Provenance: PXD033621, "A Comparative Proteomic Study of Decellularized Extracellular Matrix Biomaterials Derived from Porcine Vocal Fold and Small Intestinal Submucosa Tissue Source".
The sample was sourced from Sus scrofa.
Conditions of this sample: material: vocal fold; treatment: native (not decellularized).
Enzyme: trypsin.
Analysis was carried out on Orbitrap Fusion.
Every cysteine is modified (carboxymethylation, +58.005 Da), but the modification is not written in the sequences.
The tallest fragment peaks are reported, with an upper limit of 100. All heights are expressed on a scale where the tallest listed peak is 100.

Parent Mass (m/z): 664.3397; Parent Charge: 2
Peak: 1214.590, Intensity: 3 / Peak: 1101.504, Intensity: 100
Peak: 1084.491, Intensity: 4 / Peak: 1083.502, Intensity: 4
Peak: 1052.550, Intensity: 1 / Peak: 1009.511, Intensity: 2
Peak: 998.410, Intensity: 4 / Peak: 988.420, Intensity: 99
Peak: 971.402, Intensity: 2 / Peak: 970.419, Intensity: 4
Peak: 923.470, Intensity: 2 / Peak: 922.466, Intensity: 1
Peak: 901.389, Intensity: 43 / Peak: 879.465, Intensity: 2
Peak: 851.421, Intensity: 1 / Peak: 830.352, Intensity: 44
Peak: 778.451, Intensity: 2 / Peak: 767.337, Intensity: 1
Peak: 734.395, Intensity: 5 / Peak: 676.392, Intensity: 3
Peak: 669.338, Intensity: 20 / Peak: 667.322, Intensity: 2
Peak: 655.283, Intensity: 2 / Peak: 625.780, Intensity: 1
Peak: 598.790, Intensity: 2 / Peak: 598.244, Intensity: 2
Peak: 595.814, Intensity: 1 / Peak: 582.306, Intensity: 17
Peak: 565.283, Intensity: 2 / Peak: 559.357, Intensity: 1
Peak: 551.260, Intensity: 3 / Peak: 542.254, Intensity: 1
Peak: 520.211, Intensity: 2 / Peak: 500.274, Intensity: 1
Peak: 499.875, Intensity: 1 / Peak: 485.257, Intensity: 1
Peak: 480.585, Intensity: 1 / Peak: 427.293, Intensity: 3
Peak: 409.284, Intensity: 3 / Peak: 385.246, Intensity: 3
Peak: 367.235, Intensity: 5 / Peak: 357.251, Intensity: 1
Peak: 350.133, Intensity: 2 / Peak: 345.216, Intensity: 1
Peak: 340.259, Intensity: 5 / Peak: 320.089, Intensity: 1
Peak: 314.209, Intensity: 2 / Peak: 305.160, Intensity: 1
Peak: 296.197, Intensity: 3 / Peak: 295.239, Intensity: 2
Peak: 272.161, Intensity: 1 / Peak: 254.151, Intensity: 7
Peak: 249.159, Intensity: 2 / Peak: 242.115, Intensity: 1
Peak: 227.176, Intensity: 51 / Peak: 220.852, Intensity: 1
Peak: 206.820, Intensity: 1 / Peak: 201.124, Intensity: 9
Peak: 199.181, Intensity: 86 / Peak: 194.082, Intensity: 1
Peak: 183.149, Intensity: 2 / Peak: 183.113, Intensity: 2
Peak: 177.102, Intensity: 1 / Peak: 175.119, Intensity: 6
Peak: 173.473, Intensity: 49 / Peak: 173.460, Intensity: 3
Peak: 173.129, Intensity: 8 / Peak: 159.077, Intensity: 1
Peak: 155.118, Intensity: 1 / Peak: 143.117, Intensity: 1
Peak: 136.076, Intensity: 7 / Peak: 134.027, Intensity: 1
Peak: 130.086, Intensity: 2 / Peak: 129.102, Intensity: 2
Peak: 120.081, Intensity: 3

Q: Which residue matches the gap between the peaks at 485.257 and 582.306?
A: Spacing 97.049 -> proline (P), residue mass 97.053.

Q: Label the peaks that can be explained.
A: y1 at 175.12, y3 at 485.26, y4 at 582.31, y5 at 669.34, y6 at 830.35, y7 at 901.39, y8 at 988.42, y9 at 1101.50, y9^2 at 551.26, y10 at 1214.59, b2 at 227.18, b3 at 340.26, b4 at 427.29, y2-NH3 at 305.16, y4-NH3 at 565.28, y8-H2O at 970.42, y8-NH3 at 971.40, y9-H2O at 1083.50, y9-H2O^2 at 542.25, y10-H2O^2 at 598.79, b4-H2O at 409.28, a2 at 199.18, int. SA at 159.08, int. LS-CO at 173.13, int. LS-H2O at 183.11, int. LS at 201.12, int. LSA-H2O at 254.15, int. LSA at 272.16, int. ILS-H2O at 296.20, int. ILS at 314.21, int. SAC at 320.09, int. ILSA at 385.25, immonium F at 120.08, immonium Y at 136.08

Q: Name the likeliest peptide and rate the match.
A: LILSACSPYFR 0.99